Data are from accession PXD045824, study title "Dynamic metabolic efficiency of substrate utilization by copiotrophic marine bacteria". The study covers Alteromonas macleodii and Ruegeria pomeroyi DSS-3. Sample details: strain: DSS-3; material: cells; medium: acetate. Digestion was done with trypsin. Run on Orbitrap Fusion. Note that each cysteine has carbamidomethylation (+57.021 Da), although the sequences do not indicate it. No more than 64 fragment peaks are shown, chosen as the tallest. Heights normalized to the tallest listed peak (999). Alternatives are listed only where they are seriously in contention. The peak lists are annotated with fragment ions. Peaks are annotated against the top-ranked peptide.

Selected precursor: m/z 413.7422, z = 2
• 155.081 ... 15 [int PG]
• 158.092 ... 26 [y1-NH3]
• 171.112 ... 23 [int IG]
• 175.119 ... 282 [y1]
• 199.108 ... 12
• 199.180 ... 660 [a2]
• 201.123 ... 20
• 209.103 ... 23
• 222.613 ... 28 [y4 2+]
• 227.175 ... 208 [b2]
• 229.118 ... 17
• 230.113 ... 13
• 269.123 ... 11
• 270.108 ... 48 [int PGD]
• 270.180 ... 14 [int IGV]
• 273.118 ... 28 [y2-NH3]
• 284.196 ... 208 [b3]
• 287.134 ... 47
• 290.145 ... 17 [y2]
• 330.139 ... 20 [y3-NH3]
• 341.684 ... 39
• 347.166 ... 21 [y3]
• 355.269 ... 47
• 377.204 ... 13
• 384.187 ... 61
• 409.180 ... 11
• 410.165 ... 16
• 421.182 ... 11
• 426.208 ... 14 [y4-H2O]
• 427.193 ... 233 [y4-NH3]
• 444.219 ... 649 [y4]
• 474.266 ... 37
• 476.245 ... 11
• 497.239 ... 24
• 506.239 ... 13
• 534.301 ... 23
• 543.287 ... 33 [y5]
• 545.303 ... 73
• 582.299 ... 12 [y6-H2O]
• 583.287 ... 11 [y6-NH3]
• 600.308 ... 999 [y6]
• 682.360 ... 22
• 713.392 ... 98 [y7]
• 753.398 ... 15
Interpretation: LIGVPGDR
Certainty: secure
Calculated mass: 825.4709 Da; Explained intensity: 87%; Cleavages seen: 7 of 7; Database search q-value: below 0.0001; Protein: Signal peptidase I (lepB, Q5LNK4); Species: Ruegeria pomeroyi; Precursor neutral mass: 825.470 Da; Order not shown by the fragments: none